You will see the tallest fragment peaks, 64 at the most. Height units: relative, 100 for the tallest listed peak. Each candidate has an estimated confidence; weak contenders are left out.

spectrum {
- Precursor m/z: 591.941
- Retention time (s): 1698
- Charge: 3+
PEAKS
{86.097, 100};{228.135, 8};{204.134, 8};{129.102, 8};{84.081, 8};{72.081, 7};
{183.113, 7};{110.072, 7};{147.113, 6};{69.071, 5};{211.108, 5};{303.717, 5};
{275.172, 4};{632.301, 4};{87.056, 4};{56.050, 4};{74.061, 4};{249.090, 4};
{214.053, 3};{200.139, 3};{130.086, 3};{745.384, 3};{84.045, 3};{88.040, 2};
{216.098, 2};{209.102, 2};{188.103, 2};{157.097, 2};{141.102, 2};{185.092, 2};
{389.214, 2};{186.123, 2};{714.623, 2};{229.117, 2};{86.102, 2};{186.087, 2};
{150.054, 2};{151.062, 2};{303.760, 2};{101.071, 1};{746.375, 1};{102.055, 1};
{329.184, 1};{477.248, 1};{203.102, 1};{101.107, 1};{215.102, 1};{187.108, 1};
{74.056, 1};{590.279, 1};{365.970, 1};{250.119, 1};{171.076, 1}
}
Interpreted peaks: 147.11 y(1)+ +K | 74.06 y(1)++ | 204.13 y(2)+ +G | 275.17 y(3)+ +A | 389.21 y(4)+ +N | 632.30 y(6)+ +NE | 745.38 y(7)+ +L | 477.25 y(9)++ +AH | 228.14 b(2)+ +IN | 329.18 b(3)+ +T | 129.10 y(1)-H2O+ | 130.09 y(1)-NH3+ | 186.12 y(2)-H2O+ | 187.11 y(2)-NH3+ | 590.28 y(11)-H2O++ | 211.11 b(2)-NH3+ | 200.14 a(2)+ | 186.09 int NA | 188.10 int NT-CO | 209.10 int AH | 216.10 int NT | 249.09 int TM[+15.9949] | 84.05 Imm-E-H2O | 84.08 Imm-K-NH3 | 86.10 Imm-L/I | 87.06 Imm-N | 88.04 Imm-D | 101.11 Imm-K | 102.06 Imm-E | 110.07 Imm-H
Assignment: INTM[+15.9949]TEDAHLNENAGK [0.99]
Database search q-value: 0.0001; Taxon: Fructobacillus tropaeoli

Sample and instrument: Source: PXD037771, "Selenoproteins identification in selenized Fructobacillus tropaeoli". The sample was prepared from Fructobacillus tropaeoli. The protease here was trypsin. Acquired on Q Exactive HF with HCD.